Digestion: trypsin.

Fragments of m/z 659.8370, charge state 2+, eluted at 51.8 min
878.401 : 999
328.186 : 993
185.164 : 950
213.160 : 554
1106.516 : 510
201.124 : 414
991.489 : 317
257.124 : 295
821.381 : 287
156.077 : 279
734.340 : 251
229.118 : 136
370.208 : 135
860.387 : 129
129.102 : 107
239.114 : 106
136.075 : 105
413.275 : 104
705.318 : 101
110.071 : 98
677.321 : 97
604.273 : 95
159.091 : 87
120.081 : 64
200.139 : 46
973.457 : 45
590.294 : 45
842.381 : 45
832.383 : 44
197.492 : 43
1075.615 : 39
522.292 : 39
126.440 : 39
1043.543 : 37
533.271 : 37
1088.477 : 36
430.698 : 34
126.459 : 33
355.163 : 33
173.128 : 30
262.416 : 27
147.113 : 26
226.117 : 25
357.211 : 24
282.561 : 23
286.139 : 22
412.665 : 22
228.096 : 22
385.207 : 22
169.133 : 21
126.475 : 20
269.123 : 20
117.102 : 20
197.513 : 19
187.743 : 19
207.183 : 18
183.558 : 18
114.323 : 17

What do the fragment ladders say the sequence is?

Precursor at m/z 659.8370 and 2+, hence neutral mass 1317.659 Da.

y series, read from the C-terminus, beginning at water plus a proton (19.018):
y1 156.077: +137.059 = H
y2 257.124: +101.047 = T
y3 370.208: +113.084 = L/I
y4 533.271: +163.063 = Y
y5 590.294: +57.023 = G
y6 677.321: +87.027 = S
y7 734.340: +57.019 = G
y8 821.381: +87.041 = S
y9 878.401: +57.020 = G
y10 991.489: +113.088 = L/I
y11 1106.516: +115.027 = D
End of the y ladder to MH+: 212.15 = possibly L/I + V

Reading from the N-terminal end, the b series starts at a proton (1.007):
b2 213.160: +212.153 = possibly L/I + V
b3 328.186: +115.026 = D

Combined: (212.153 Da)DLGSGSGYLTH. These steps give only the mass of each gap. Read L as L or I.

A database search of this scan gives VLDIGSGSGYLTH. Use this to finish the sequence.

- VL: calculated 212.152, observed 212.153
The whole peptide comes to 1317.656 Da, against 1317.659 measured.

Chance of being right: 0.99
Peak annotations: imm(H) (110.07); imm(Y) (136.08); y1 (156.08); a2 (185.16); int. LD-CO (201.12); b2 (213.16); int. LD (229.12); y2-H2O (239.11); y2 (257.12); int. DIG (286.14); b3 (328.19); y3 (370.21); y9-H2O^2 (430.70); y4 (533.27); y5 (590.29); y6 (677.32); y7 (734.34); y8 (821.38); y9-H2O (860.39); y9 (878.40); y10 (991.49); y11 (1106.52)